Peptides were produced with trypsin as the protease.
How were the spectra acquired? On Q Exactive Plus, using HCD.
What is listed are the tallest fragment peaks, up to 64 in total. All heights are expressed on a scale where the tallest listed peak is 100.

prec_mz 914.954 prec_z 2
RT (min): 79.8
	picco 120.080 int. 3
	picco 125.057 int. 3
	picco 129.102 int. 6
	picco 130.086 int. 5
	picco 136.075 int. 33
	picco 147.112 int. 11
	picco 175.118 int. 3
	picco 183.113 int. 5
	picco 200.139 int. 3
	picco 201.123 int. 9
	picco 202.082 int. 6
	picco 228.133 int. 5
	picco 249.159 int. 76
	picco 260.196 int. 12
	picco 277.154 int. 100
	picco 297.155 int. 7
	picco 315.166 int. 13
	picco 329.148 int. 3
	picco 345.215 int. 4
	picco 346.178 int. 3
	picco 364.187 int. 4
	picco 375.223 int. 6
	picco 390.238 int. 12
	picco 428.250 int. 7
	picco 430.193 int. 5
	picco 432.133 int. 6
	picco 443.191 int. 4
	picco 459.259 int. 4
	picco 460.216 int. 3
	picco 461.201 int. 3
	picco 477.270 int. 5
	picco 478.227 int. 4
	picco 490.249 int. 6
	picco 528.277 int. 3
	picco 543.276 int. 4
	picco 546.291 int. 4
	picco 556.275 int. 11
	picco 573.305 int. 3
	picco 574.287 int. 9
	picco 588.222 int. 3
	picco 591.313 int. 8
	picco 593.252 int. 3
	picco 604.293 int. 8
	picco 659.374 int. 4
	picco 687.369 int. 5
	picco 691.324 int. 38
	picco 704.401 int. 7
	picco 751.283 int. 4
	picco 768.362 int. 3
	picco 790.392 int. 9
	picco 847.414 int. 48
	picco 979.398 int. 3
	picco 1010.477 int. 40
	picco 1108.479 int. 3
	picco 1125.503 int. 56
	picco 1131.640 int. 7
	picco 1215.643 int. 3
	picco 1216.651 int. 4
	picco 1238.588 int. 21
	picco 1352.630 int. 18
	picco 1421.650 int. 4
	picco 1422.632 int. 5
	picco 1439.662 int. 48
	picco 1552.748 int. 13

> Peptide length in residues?
The peptide has 16 residues.

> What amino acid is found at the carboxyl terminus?
K = lysine.

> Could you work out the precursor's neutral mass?
Taking the proton mass 1.00728 off the m/z and then multiplying by 2 gives 1827.893 Da.

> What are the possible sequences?
LYISNLDYGVSNDDIK
Reliability: 0.99

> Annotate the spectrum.
| m/z | ion |
|---|---|
| 129.10 | y1-H2O |
| 130.09 | y1-NH3 |
| 136.08 | immonium Y |
| 147.11 | y1 |
| 183.11 | internal-IS-H2O |
| 200.14 | internal-NL-CO |
| 201.12 | internal-IS |
| 202.08 | internal-SN |
| 228.13 | internal-NL |
| 249.16 | a2 |
| 260.20 | y2 |
| 277.15 | b2 |
| 297.16 | internal-ISN-H2O |
| 315.17 | internal-ISN |
| 346.18 | internal-YIS-H2O |
| 364.19 | internal-YIS |
| 375.22 | y3 |
| 390.24 | b3 |
| 428.25 | internal-ISNL |
| 430.19 | internal-SNLD |
| 432.13 | internal-SNDD |
| 459.26 | b4-H2O |
| 477.27 | b4 |
| 478.23 | internal-YISN |
| 490.25 | y4 |
| 573.31 | b5-H2O |
| 574.29 | b5-NH3 |
| 591.31 | b5 |
| 604.29 | y5 |
| 687.37 | b6-NH3 |
| 691.32 | y6 |
| 704.40 | b6 |
| 768.36 | y14-NH3++ |
| 790.39 | y7 |
| 847.41 | y8 |
| 1010.48 | y9 |
| 1108.48 | y10-NH3 |
| 1125.50 | y10 |
| 1238.59 | y11 |
| 1352.63 | y12 |
| 1421.65 | y13-H2O |
| 1422.63 | y13-NH3 |
| 1439.66 | y13 |
| 1552.75 | y14 |

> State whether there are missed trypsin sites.
Missed sites: 0.

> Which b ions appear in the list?
b2, b3, b4, b5 and b6.

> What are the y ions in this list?
y1, y2, y3, y4, y5, y6, y7, y8, y9, y10, y11, y12, y13 and y14.

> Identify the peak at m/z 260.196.
The signal at m/z 260.196 is annotated y2: the last 2 residues (IK), charge 1+.